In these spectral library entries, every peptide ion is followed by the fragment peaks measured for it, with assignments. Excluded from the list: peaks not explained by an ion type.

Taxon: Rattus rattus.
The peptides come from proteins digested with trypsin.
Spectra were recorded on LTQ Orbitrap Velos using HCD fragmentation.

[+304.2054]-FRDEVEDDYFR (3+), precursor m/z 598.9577
[
102.0554 196 imm(E)
112.0874 183 imm(R-17)
136.0762 999 imm(Y)
157.1079 46 y1-18
158.0930 253 y1-17
175.1197 808 y1
227.0675 65 int DE-18
245.0780 106 int DE
283.1450 195 int YF-28
304.6942 87 b2^2+
305.1621 279 y2-17
305.2113 47 whole tag
311.1401 55 int YF
322.1889 126 y2
342.0951 100 int EDD-18
360.1052 66 int EDD
362.2078 341 b3^2+
424.2847 80 a1
426.7295 333 b4^2+
452.2796 204 b1
468.2266 77 y3-17
476.2640 88 b5^2+
485.2526 756 y3
540.7869 142 b6^2+
591.3544 91 b2-17
655.8129 370 b8^2+
706.3824 300 b3-17
715.3072 147 y5
824.4616 45 a4
826.3380 49 y6-18
835.4244 140 b4-17
844.3512 157 y6
852.4548 64 b4
943.4219 88 y7
1054.4508 44 y8-18
1310.6101 56 b8
]
How sure: near certain, 99%

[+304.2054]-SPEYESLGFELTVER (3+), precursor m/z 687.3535
[
102.0553 214 imm(E)
112.0874 49 imm(R-17)
136.0761 999 imm(Y)
158.0934 64 y1-17
173.1288 229 int SL-28
175.1195 552 y1
177.1027 300 int GF-28
197.1291 54 int LT-18
199.1080 41 int PE-28
201.1241 135 int SL
205.0977 182 int GF
215.1395 93 int LT
227.1034 183 int PE
229.1193 57 int VE
249.1250 65 int FE-28
265.1193 51 int EY-28
277.1194 134 int FE
287.1364 118 y2-17
293.1141 117 int EY
304.1620 116 y2
305.2101 57 whole tag
334.1407 104 int GFE
364.2464 49 a1
386.2040 54 y3-17
390.1707 58 int PEY
392.2422 867 b1
403.2318 104 y3
486.2708 53 y4-18
504.2794 245 y4
519.2128 42 int PEYE
590.3428 131 a3
600.3297 59 b3-18
617.3634 297 y5
618.3376 804 b3
728.3990 60 y6-18
746.4081 174 y6
753.4103 100 a4
781.4039 163 b4
893.4760 115 y7
910.4454 115 b5
932.4861 69 y8-18
950.4958 418 y8
979.4688 156 b6-18
997.4734 71 b6
1150.6002 62 y10
1167.5839 45 b8
]
How sure: near certain, 99%

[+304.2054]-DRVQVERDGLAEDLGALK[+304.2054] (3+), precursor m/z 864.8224
[
305.2102 396 whole tag
420.2376 660 b1
451.3152 742 y1
559.3066 131 b2-17
576.3408 164 b2
594.3411 210 b7^2+
643.3431 455 b8-17^2+
651.8566 505 b8^2+
658.3814 142 b3-17
671.8548 550 b9-17^2+
728.3943 192 b10-17^2+
763.9095 167 b11-17^2+
828.4384 181 b12-17^2+
836.9517 219 b12^2+
885.4563 156 b13-18^2+
885.9531 587 b13-17^2+
894.4614 999 b13^2+
971.0049 205 b15-17^2+
979.5177 229 b15^2+
980.0066 152 b15^2+ 13C
1003.5910 134 a6
1031.5758 263 b6
1285.6760 137 b8-17
]
How sure: near certain, 99%